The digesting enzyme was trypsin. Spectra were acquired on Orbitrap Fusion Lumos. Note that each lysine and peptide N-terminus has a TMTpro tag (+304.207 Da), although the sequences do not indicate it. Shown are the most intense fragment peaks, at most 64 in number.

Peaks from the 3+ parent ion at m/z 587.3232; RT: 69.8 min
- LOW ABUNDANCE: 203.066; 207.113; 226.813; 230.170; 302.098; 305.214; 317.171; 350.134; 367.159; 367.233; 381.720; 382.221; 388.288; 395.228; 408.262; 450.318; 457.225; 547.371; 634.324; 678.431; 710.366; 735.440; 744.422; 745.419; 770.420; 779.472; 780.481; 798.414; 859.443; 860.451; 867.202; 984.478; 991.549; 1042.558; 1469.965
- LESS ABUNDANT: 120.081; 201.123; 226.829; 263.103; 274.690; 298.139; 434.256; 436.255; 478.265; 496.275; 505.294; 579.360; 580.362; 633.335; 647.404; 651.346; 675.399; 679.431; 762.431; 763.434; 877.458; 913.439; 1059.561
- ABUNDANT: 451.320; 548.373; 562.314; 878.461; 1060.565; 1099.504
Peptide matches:
- MQSFDADIPK (firm, 99%)
Monoisotopic mass: 1758.9472 Da
Matched intensity: 39%
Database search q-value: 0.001
Labelled peaks: imm F (120.081) | y2++ (274.690) | int DAD (302.098) | intact tag (305.214) | int SFD (350.134) | a1 (408.262) | b1 (436.255) | y1 (451.320) | y2 (548.373) | b3-H2O (633.335) | b3-NH3 (634.324) | b3 (651.346) | a4 (770.420) | b4 (798.414) | b5 (913.439) | b6 (984.478) | b7 (1099.504)